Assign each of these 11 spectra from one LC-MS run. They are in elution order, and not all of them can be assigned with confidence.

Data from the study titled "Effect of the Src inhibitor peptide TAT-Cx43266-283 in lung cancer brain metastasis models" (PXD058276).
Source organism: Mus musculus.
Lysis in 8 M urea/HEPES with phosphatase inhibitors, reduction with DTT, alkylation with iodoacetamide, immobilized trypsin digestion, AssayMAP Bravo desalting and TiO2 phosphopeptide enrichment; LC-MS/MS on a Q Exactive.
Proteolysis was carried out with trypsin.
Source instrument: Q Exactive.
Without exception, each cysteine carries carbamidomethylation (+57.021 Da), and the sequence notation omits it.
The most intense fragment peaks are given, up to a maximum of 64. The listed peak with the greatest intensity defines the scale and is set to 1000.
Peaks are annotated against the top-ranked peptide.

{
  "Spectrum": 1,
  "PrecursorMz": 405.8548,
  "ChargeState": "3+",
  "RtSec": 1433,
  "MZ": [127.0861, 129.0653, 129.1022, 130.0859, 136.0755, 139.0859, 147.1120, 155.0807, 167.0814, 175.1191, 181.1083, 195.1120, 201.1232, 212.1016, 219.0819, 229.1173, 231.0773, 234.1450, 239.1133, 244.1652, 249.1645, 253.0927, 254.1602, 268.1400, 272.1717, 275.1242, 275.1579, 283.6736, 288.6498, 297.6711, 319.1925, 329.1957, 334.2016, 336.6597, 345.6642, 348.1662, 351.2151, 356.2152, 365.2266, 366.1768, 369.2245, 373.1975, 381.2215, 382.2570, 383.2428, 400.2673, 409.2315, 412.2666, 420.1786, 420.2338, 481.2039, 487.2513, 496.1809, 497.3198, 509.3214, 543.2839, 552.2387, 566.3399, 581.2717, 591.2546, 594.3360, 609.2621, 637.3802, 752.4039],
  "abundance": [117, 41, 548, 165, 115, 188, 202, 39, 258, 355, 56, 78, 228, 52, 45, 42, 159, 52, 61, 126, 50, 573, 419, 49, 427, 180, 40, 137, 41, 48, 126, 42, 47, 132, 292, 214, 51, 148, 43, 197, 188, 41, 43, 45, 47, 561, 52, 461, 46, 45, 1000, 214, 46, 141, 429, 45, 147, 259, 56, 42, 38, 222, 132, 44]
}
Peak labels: 147.1120 is y1+ +K | 400.2673 is y3+ +PR | 497.3198 is y4+ +P | 249.1645 is y4++ | 253.0927 is b2+ +HD | 366.1768 is b3+ +L | 481.2039 is b4+ +D | 552.2387 is b5+ +A | 129.1022 is y1-H2O+ | 130.0859 is y1-NH3+ | 382.2570 is y3-H2O+ | 383.2428 is y3-NH3+ | 566.3399 is y5-H3PO4+ | 283.6736 is y5-H3PO4++ | 637.3802 is y6-H3PO4+ | 319.1925 is y6-H3PO4++ | 752.4039 is y7-H3PO4+ | 348.1662 is b3-H2O+ | 373.1975 is p-H3PO4+++ | 351.2151 is int PPR
Peptide matches:
  HDLDAS[Phospho]PPRK: 99%
Source protein: BUD13 homolog (Bud13, Q8R149)
Taxon: Mus musculus
Measured neutral mass: 1214.543 Da
Residues whose order the peaks leave open: H1-D2, P8-R9

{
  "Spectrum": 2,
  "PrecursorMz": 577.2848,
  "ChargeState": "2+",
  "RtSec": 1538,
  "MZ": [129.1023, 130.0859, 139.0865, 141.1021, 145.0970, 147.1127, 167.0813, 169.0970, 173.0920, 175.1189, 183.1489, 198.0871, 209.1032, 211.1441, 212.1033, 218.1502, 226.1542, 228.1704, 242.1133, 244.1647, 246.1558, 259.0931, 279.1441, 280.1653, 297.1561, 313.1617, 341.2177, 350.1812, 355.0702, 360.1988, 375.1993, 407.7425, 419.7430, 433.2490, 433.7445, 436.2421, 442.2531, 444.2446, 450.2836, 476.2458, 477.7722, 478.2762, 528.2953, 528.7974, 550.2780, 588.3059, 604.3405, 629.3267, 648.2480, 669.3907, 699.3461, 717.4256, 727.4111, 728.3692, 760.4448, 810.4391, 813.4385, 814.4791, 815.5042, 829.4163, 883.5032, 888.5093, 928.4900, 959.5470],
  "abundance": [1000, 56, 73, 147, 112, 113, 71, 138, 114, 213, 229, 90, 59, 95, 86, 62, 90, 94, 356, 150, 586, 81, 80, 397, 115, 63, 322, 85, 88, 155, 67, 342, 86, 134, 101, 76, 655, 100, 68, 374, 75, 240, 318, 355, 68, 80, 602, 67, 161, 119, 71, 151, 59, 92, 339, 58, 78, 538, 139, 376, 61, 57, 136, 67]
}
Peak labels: 175.1189 is y1+ +R | 246.1558 is y2+ +A | 375.1993 is y3+ +E | 476.2458 is y4+ +T | 604.3405 is y5+ +K | 717.4256 is y6+ +L | 814.4791 is y7+ +P | 407.7425 is y7++ | 173.0920 is b2+ +TA | 883.5032 is y8-H3PO4+ | 442.2531 is y8-H3PO4++ | 477.7722 is y9-H3PO4++ | 242.1133 is b3-H3PO4+ | 810.4391 is b8-H3PO4+ | 145.0970 is a2+ | 528.2953 is p-H3PO4++ | 528.7974 is p-H3PO4++ 13C
Peptide matches:
  TAS[Phospho]PLKTEAR: 99%
Source protein: Anillin (Anln, Q8K298)
Taxon: Mus musculus
Measured neutral mass: 1152.555 Da
Residues whose order the peaks leave open: T1-A2

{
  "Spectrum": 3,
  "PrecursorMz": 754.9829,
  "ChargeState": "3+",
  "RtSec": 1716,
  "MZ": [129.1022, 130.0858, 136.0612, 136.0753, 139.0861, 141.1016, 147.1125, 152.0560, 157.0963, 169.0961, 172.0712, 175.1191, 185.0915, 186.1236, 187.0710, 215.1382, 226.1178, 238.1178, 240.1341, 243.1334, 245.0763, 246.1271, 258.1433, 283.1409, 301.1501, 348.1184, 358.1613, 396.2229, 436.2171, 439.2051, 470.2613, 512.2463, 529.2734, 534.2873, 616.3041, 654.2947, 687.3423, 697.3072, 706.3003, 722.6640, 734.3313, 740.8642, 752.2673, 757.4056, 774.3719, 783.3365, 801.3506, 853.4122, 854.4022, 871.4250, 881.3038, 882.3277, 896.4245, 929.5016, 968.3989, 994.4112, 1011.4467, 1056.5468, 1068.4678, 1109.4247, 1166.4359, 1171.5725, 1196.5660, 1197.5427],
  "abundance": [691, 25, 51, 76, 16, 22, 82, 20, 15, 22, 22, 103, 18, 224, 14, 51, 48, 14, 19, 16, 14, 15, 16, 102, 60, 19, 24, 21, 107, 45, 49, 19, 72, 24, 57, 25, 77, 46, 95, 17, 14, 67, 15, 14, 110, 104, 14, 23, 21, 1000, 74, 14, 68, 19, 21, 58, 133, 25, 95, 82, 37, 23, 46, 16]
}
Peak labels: 175.1191 is y1+ +R | 529.2734 is y4+ +PQE | 616.3041 is y5+ +S | 687.3423 is y6+ +A | 774.3719 is y7+ +S | 871.4250 is y8+ +P | 436.2171 is y8++ | 1056.5468 is y10+ +GK | 1171.5725 is y11+ +D | 512.2463 is y4-NH3+ | 853.4122 is y8-H2O+ | 854.4022 is y8-NH3+ | 752.2673 is b7-H3PO4+ | 1109.4247 is b10-H3PO4+ | 1166.4359 is b11-H3PO4+ | 157.0963 is int PS-CO | 185.0915 is int PS | 186.1236 is int GK | 215.1382 is int EL-CO | 226.1178 is int PQ | 243.1334 is int EL | 301.1501 is int DGK | 358.1613 is int ELD
Peptide matches:
  S[Phospho]RSGSS[Phospho]QELDGKPSASPQER: 20%
  S[Phospho]RSGS[Phospho]SQELDGKPSASPQER: 20%
  S[Phospho]RS[Phospho]GSSQELDGKPSASPQER: 20%
  SRSGS[Phospho]S[Phospho]QELDGKPSASPQER: 10%
Measured neutral mass: 2261.927 Da

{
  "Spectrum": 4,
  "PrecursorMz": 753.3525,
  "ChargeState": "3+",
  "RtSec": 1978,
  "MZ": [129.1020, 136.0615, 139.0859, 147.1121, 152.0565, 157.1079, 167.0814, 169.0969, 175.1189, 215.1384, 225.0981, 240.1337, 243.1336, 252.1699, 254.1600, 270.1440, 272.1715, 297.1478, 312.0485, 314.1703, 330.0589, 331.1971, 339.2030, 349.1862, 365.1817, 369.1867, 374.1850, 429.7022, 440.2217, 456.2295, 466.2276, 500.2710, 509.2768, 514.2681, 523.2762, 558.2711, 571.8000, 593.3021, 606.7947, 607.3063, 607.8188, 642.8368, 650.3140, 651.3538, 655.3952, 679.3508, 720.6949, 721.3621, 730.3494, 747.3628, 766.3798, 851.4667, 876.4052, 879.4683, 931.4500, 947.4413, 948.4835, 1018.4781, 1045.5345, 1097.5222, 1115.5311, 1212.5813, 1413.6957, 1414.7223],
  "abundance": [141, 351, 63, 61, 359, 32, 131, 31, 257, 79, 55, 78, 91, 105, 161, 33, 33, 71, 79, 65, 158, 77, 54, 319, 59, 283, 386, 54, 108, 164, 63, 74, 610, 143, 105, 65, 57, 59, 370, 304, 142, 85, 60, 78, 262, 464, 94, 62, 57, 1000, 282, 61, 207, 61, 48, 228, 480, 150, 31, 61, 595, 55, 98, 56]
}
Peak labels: 175.1189 is y1+ +R | 456.2295 is y4+ +SGH | 297.1478 is y5++ +H | 650.3140 is y6+ +G | 747.3628 is y7+ +P | 374.1850 is y7++ | 876.4052 is y8+ +E | 947.4413 is y9+ +A | 1018.4781 is y10+ +A | 1115.5311 is y11+ +P | 558.2711 is y11++ | 1212.5813 is y12+ +P | 606.7947 is y12++ | 254.1600 is b2+ +RP | 369.1867 is b3+ +D | 440.2217 is b4+ +A | 679.3508 is b7+ +PAA | 766.3798 is b8+ +S | 879.4683 is b9+ +L | 157.1079 is y1-H2O+ | 365.1817 is y7-H2O++ | 429.7022 is y8-H2O++ | 1097.5222 is y11-H2O+ | 948.4835 is b10-H3PO4+ | 1045.5345 is b11-H3PO4+ | 523.2762 is b11-H3PO4++ | 571.8000 is b12-H3PO4++ | 642.8368 is b14-H3PO4++ | 1413.6957 is b15-H3PO4+ | 651.3538 is a7+ | 851.4667 is a9+ | 720.6949 is p-H3PO4+++ | 169.0969 is int AP | 225.0981 is int HS | 240.1337 is int APA | 466.2276 is int PPAAE
Peptide matches:
  RPDAPAASLS[Phospho]PPAAEPGHSGHR: 99%
Source protein: Smad nuclear-interacting protein 1 (Snip1, Q8BIZ6)
Taxon: Mus musculus
Measured neutral mass: 2257.036 Da
Residues whose order the peaks leave open: R1-P2, P5-A7, S19-H21

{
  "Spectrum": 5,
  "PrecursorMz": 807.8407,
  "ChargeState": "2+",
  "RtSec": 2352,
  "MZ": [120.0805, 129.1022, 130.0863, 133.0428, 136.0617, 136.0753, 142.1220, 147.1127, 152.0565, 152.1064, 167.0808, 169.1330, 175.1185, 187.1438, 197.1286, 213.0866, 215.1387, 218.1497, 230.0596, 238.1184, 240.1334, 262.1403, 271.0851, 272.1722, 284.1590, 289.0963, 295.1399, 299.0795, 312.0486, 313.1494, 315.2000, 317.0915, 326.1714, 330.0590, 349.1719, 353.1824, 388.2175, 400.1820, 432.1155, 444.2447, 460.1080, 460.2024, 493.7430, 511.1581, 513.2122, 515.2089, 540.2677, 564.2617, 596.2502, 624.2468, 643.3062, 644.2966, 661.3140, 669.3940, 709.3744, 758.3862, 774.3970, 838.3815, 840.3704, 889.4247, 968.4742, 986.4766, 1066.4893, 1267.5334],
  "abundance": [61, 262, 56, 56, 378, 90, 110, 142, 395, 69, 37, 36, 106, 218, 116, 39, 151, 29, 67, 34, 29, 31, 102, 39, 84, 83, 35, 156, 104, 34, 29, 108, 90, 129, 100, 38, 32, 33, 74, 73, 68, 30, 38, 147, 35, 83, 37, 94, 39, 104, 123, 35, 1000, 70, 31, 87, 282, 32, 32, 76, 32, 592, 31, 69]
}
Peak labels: 147.1127 is y1+ +K | 262.1403 is y2+ +D | 349.1719 is y3+ +S | 564.2617 is y5+ +SQ | 661.3140 is y6+ +P | 774.3970 is y7+ +L | 889.4247 is y8+ +D | 986.4766 is y9+ +P | 493.7430 is y9++ | 215.1387 is b2+ +LT | 129.1022 is y1-H2O+ | 130.0863 is y1-NH3+ | 460.2024 is y4-NH3+ | 643.3062 is y6-H2O+ | 968.4742 is y9-H2O+ | 197.1286 is b2-H2O+ | 284.1590 is b3-H3PO4+ | 187.1438 is a2+ | 213.0866 is int PD | 295.1399 is int PSQ-H2O | 313.1494 is int PSQ | 326.1714 is int PDL | 400.1820 is int PSQS | 515.2089 is int PSQSD | 133.0428 is imm. C(cam)
Peptide matches:
  LTS[Phospho]SCPDLPSQSDK: 65%
  LTSS[Phospho]CPDLPSQSDK: 30%
Source protein: Syntaxin-17 (Stx17, Q9D0I4)
Taxon: Mus musculus
Measured neutral mass: 1613.667 Da

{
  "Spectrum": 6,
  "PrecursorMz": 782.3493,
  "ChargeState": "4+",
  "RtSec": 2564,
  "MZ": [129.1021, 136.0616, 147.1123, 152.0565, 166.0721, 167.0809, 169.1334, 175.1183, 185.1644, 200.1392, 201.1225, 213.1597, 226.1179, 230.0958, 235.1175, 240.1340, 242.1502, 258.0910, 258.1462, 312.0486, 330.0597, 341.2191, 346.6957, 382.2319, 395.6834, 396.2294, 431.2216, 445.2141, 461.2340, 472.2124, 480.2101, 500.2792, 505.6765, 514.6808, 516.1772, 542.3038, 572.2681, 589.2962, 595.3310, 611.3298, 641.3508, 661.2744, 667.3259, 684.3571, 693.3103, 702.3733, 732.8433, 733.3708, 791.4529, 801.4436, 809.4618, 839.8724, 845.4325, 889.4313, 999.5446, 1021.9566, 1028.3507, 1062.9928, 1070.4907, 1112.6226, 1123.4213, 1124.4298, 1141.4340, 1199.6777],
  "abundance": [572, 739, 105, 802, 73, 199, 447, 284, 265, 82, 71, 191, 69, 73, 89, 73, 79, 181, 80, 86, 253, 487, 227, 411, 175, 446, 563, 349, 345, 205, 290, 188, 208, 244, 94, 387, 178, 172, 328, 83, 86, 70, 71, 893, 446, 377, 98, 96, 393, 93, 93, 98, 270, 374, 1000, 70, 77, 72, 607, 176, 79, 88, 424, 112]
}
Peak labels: 147.1123 is y1+ +K | 461.2340 is y4+ +GQE | 589.2962 is y5+ +Q | 702.3733 is y6+ +L | 801.4436 is y7+ +V | 999.5446 is y9+ +PT | 500.2792 is y9++ | 1112.6226 is y10+ +L | 1199.6777 is y11+ +S | 1021.9566 is y17++ | 1070.4907 is y18++ +P | 129.1021 is y1-H2O+ | 258.1462 is y2-H2O+ | 572.2681 is y5-NH3+ | 684.3571 is y6-H2O+ | 693.3103 is b6-H3PO4+ | 395.6834 is b7-H3PO4++ | 889.4313 is b8-H3PO4+ | 445.2141 is b8-H3PO4++ | 341.2191 is int VLQ | 516.1772 is int PCEE
Peptide matches:
  RKS[Phospho]TAS[Phospho]PVPCEEQCHSLPTVLQGQEK: 55%
  RKST[Phospho]AS[Phospho]PVPCEEQCHSLPTVLQGQEK: 30%
Source protein: Junction-mediating and -regulatory protein (Jmy, Q9QXM1)
Taxon: Mus musculus
Measured neutral mass: 3125.368 Da

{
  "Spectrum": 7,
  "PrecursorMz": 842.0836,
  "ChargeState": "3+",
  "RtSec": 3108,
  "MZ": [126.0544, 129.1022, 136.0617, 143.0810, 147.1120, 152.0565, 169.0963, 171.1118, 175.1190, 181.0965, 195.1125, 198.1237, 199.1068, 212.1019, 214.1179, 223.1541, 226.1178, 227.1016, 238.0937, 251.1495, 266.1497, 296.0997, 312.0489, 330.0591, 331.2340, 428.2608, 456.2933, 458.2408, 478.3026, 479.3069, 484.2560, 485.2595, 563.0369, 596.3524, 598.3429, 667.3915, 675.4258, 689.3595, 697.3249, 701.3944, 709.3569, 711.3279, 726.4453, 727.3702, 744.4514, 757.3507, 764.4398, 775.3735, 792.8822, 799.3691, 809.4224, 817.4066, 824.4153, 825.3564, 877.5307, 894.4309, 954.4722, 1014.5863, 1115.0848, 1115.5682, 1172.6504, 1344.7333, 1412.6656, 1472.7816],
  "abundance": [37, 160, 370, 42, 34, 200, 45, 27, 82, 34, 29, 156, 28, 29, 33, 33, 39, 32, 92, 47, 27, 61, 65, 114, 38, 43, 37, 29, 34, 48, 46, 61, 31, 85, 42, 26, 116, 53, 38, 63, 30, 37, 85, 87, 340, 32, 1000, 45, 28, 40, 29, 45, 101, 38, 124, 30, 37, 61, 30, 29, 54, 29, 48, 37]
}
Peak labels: 175.1190 is y1+ +R | 428.2608 is y4+ +PVG | 596.3524 is y6+ +PA | 667.3915 is y7+ +A | 764.4398 is y8+ +P | 877.5307 is y9+ +L | 1014.5863 is y10+ +H | 1172.6504 is y12+ +SA | 1344.7333 is y14+ +TA | 1472.7816 is y15+ +Q | 1115.0848 is y22++ | 296.0997 is b2+ +KS[Phospho] | 198.1237 is b2-H3PO4+ | 954.4722 is b9-H3PO4+ | 1412.6656 is b14-H3PO4+ | 775.3735 is b15-H3PO4++ | 809.4224 is p-H3PO4+++ | 266.1497 is int PAP
Peptide matches:
  KS[Phospho]PTMEQAVQTASAHLPAPAPVGR: 90%
Source protein: Protein LSM14 homolog A (Lsm14a, Q8K2F8)
Taxon: Mus musculus
Measured neutral mass: 2523.229 Da
Residues whose order the peaks leave open: K1-S2, P3-V9, T11-A12, S13-A14, P19-A20, P21-G23

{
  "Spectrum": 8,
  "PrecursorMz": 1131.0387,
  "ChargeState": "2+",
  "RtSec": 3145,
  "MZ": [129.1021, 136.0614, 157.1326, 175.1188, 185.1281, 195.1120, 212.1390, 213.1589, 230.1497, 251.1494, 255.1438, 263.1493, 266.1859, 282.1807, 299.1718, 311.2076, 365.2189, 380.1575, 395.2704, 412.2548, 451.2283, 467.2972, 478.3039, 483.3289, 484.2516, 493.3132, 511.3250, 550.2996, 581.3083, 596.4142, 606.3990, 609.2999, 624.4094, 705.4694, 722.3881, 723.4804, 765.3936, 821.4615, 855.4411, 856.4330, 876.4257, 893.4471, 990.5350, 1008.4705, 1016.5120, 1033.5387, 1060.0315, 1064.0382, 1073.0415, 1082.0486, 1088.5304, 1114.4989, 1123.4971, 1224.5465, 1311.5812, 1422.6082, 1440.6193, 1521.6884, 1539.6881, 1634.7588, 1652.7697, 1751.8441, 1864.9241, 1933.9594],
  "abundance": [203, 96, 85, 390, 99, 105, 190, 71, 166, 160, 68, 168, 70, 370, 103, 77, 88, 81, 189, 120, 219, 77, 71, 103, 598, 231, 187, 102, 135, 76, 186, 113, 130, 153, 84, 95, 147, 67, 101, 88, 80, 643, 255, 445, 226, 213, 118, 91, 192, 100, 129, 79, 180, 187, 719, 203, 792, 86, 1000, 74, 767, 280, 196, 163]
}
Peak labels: 175.1188 is y1+ +R | 451.2283 is y3+ +FE | 550.2996 is y4+ +V | 765.3936 is y6+ +SQ | 893.4471 is y7+ +Q | 1008.4705 is y8+ +D | 1123.4971 is y9+ +D | 1224.5465 is y10+ +T | 1311.5812 is y11+ +S | 1440.6193 is y12+ +E | 1539.6881 is y13+ +V | 1652.7697 is y14+ +I | 1751.8441 is y15+ +V | 876.4257 is y15++ | 1864.9241 is y16+ +L | 230.1497 is b2+ +KT | 609.2999 is b5+ +S[Phospho]LV | 722.3881 is b6+ +I | 821.4615 is b7+ +V | 1422.6082 is y12-H2O+ | 1521.6884 is y13-H2O+ | 1634.7588 is y14-H2O+ | 1933.9594 is y17-H3PO4+ | 212.1390 is b2-H2O+ | 299.1718 is b3-H3PO4+ | 412.2548 is b4-H3PO4+ | 511.3250 is b5-H3PO4+ | 624.4094 is b6-H3PO4+ | 723.4804 is b7-H3PO4+ | 581.3083 is a5+ | 1082.0486 is p-H3PO4++ | 213.1589 is int LV | 380.1575 is int S[Phospho]LV
Peptide matches:
  KTS[Phospho]LVIVESTDDQSQVFER: 95%
Source protein: Ankyrin-2 (Ank2, Q8C8R3)
Taxon: Mus musculus
Measured neutral mass: 2260.063 Da
Residues whose order the peaks leave open: K1-T2, S14-Q15, F17-E18

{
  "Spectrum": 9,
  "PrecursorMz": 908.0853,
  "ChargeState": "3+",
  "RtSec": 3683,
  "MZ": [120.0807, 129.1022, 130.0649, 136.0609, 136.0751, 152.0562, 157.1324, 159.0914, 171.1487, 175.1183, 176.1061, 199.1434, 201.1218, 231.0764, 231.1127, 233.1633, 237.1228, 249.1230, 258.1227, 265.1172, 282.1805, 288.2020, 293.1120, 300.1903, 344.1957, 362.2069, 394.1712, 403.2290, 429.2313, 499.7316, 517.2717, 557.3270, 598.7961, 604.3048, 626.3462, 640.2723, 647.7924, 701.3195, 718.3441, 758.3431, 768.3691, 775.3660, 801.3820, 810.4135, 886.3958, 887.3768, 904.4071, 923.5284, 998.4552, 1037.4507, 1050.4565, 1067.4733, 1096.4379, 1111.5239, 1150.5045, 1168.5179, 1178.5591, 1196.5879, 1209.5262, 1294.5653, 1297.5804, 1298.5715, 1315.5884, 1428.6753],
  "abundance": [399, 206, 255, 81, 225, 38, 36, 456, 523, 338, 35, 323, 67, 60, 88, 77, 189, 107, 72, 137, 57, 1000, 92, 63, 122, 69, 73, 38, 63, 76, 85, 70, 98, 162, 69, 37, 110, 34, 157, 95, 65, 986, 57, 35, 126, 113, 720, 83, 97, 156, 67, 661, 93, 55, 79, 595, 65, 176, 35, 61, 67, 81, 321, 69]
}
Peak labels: 175.1183 is y1+ +R | 288.2020 is y2+ +I | 403.2290 is y3+ +D | 517.2717 is y4+ +N | 604.3048 is y5+ +S | 718.3441 is y6+ +N | 775.3660 is y7+ +G | 904.4071 is y8+ +E | 1067.4733 is y9+ +Y | 1168.5179 is y10+ +T | 1315.5884 is y11+ +F | 1428.6753 is y12+ +L | 199.1434 is b2+ +VV | 300.1903 is b3+ +T | 429.2313 is b4+ +E | 557.3270 is b5+ +K | 1037.4507 is b9+ | 1294.5653 is b11+ +WA | 647.7924 is b11++ | 701.3195 is y6-NH3+ | 758.3431 is y7-NH3+ | 886.3958 is y8-H2O+ | 887.3768 is y8-NH3+ | 1150.5045 is y10-H2O+ | 1297.5804 is y11-H2O+ | 1298.5715 is y11-NH3+ | 282.1805 is b3-H2O+ | 626.3462 is b6-H3PO4+ | 362.2069 is b7-H3PO4++ | 1196.5879 is b11-H3PO4+ | 598.7961 is b11-H3PO4++ | 1111.5239 is b20-H3PO4++ | 171.1487 is a2+ | 201.1218 is int VT | 231.1127 is int FT-H2O | 237.1228 is int TY-CO | 249.1230 is int FT | 258.1227 is int WA | 265.1172 is int TY | 293.1120 is int YE | 120.0807 is imm. F | 136.0751 is imm. Y | 159.0914 is imm. W
Peptide matches:
  VVTEKS[Phospho]PTDWALFTYEGNSNDIR: 95%
Source protein: Drebrin-like protein (Dbnl, Q62418)
Taxon: Mus musculus
Measured neutral mass: 2721.234 Da
Residues whose order the peaks leave open: S6-D9, W10-A11

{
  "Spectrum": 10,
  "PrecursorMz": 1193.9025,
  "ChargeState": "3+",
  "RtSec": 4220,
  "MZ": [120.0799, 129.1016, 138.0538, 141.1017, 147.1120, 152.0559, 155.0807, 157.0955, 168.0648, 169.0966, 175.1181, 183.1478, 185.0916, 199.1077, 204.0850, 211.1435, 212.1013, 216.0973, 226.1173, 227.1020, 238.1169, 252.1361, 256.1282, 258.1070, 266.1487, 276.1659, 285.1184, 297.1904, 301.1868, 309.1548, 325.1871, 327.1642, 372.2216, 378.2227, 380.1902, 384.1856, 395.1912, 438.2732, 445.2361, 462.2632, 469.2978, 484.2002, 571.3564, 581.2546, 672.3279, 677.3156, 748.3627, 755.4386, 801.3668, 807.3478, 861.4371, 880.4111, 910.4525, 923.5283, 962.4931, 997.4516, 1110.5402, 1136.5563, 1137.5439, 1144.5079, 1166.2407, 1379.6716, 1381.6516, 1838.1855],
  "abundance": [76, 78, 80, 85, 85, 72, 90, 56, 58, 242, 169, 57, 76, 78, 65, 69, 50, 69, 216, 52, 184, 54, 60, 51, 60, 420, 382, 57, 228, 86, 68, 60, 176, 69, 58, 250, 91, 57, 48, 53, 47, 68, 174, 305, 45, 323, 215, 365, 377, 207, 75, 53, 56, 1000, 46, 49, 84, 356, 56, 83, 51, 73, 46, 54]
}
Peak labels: 175.1181 is y1+ +R | 276.1659 is y2+ +T | 677.3156 is y6+ | 748.3627 is y7+ +A | 861.4371 is y8+ +L | 962.4931 is y9+ +T | 1136.5563 is y11+ +SS | 1379.6716 is y14+ +GSV | 216.0973 is b2+ +SQ | 285.1184 is b3-H3PO4+ | 384.1856 is b4-H3PO4+ | 910.4525 is b10-H3PO4+ | 212.1013 is int GPG | 238.1169 is int PAS-H2O | 256.1282 is int PAS | 325.1871 is int GPGL
Peptide matches:
  SQS[Phospho]VPASTGLGWGPGLGTPLQEGSVSSTLAGTQDTR: 40%
  SQSVPAS[Phospho]TGLGWGPGLGTPLQEGSVSSTLAGTQDTR: 20%
  SQSVPAST[Phospho]GLGWGPGLGTPLQEGSVSSTLAGTQDTR: 10%
  S[Phospho]QSVPASTGLGWGPGLGTPLQEGSVSSTLAGTQDTR: 5%
Measured neutral mass: 3578.686 Da

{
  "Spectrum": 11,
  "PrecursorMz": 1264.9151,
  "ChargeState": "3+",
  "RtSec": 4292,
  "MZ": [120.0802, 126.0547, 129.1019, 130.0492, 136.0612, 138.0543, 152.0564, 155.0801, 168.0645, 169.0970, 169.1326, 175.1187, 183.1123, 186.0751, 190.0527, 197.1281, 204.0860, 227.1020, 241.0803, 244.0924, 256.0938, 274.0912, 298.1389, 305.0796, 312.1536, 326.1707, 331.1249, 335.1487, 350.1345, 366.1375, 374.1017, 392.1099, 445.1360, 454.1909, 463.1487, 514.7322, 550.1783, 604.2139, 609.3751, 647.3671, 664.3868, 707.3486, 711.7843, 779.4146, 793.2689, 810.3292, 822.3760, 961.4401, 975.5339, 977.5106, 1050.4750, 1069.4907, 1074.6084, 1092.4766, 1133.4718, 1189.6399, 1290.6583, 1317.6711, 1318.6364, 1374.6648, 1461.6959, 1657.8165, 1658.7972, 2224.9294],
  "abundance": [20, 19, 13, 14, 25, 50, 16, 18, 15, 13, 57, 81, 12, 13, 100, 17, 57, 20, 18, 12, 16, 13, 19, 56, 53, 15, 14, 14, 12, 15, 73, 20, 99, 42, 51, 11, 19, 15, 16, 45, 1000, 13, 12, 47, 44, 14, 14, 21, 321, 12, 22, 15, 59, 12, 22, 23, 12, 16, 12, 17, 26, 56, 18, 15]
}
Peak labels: 175.1187 is y1+ +R | 664.3868 is y6+ | 779.4146 is y7+ +D | 975.5339 is y9+ +PV | 1074.6084 is y10+ +V | 1189.6399 is y11+ +D | 1290.6583 is y12+ +T | 190.0527 is b1+ +[Acetyl]-M[Oxidation] | 305.0796 is b2+ +D | 392.1099 is b3+ +S | 463.1487 is b4+ +A | 550.1783 is b5+ +S | 793.2689 is b7+ +QD | 1133.4718 is b10+ +INL | 2224.9294 is b20+ | 647.3671 is y6-NH3+ | 241.0803 is b2-CH4SO+ | 374.1017 is b3-H2O+ | 445.1360 is b4-H2O+ | 155.0801 is int PG | 169.1326 is int VP-CO | 197.1281 is int VP | 244.0924 is int QD | 312.1536 is int DVP | 331.1249 is int SQD | 350.1345 is int SDF | 120.0802 is imm. F
Peptide matches:
  [Acetyl]-M[Oxidation]DSASQDINLNS[Phospho]PNKGVLSDFMTDVPVDPGVVHR: 60%
  [Acetyl]-M[Oxidation]DSASQDINLNSPNKGVLS[Phospho]DFMTDVPVDPGVVHR: 25%
Source protein: Tumor protein D54 (Tpd52l2, Q9CYZ2)
Taxon: Mus musculus
Measured neutral mass: 3791.723 Da